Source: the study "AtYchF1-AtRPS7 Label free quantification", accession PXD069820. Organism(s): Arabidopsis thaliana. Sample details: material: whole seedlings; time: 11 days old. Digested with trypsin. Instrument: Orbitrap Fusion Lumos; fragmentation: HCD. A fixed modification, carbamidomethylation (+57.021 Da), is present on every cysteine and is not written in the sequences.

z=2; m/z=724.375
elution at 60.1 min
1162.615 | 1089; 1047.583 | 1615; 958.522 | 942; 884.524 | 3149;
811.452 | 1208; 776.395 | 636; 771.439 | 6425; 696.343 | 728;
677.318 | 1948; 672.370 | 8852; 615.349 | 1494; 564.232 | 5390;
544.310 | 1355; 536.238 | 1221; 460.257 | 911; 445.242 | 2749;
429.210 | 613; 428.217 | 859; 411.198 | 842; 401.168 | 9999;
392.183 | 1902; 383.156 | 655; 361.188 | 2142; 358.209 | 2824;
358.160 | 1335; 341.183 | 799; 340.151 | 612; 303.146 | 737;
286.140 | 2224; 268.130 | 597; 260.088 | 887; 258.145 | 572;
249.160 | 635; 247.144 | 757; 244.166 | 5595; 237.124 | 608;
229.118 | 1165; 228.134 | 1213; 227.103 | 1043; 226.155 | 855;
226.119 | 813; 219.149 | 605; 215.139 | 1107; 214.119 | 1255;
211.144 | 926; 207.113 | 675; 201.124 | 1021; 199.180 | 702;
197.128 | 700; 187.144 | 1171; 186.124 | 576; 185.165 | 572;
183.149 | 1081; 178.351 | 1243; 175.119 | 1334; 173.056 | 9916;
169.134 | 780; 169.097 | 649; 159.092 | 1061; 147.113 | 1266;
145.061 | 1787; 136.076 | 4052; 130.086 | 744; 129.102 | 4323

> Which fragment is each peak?
  401.17 b3
  173.06 b1
  672.37 y7
  771.44 y8
  244.17 y2
  564.23 b4
  129.10 y1-H2O
  136.08 immonium Y
  884.52 y9
  358.21 y3
  445.24 y4
  286.14 b2
  677.32 b5
  392.18 int LDY
  145.06 a1
  1047.58 y10
  615.35 y6
  544.31 y5
  147.11 y1
  536.24 a4
  228.13 int VGA
  229.12 int LD
  1162.62 y11
  201.12 int LD-CO
  428.22 y4-NH3
  226.16 y2-H2O
  341.18 y3-NH3
  130.09 y1-NH3
  383.16 b3-H2O
  268.13 b2-H2O
  258.15 a2

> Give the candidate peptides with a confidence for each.
[+43.0058]-ELDYLVGAVSNPK
ID confidence: 90%

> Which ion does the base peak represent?
The peak at m/z 401.168 belongs to b3, i.e. the first 3 residues (ELD), charge 1+.